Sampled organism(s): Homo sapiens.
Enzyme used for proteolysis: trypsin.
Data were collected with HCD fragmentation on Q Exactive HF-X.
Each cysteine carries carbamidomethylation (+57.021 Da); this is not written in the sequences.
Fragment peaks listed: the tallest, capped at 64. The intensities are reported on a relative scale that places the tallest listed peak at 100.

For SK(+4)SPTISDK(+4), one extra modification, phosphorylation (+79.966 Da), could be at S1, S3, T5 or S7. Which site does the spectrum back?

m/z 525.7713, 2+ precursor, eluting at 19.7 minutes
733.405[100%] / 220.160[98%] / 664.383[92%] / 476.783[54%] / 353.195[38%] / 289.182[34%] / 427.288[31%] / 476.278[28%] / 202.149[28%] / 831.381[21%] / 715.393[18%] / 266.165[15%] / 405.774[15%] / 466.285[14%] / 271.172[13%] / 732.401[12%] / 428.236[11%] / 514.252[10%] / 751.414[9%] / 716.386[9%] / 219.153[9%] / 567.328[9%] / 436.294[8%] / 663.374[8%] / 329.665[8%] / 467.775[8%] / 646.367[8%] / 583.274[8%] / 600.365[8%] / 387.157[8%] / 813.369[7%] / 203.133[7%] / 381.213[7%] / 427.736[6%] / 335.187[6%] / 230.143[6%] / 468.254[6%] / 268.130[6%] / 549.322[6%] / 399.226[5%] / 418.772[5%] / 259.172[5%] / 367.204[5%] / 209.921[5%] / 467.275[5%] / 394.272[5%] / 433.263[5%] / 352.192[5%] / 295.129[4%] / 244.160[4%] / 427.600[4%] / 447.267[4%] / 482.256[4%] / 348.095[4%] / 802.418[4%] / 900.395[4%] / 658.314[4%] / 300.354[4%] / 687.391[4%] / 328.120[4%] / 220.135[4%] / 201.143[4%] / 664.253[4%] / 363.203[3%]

Modification at S3 explains b2 at 220.160, y8(2+) at 482.256 and y7 at 831.381; modification at S1 does not. Localization to S3 is in line with b3 at 387.157, y5 at 567.328 and y6 at 664.383; localization to T5 is not. The signal assigned to y3 at 353.195, y4 at 466.285 and y6 at 664.383 is compatible with S3 and not with S7. Answer: S3 (SK(+4)S(ph)PTISDK(+4)).

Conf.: high
Explained peaks:
266.165 y2 +DK(+4)
353.195 y3 +S
466.285 y4 +I
567.328 y5 +T
664.383 y6 +P
831.381 y7 +S(ph)
482.256 y8(2+) +K(+4)
220.160 b2 +SK(+4)
387.157 b3 +S(ph)
900.395 b8
335.187 y3-H2O
549.322 y5-H2O
646.367 y6-H2O
733.405 y7-H3PO4
813.369 y7-H2O
367.204 y7-H3PO4(2+)
433.263 y8-H3PO4(2+)
202.149 b2-H2O
203.133 b2-NH3
289.182 b3-H3PO4
600.365 b6-H3PO4
687.391 b7-H3PO4
802.418 b8-H3PO4
476.783 precursor-H3PO4(2+)
399.226 int PTIS
514.252 int PTISD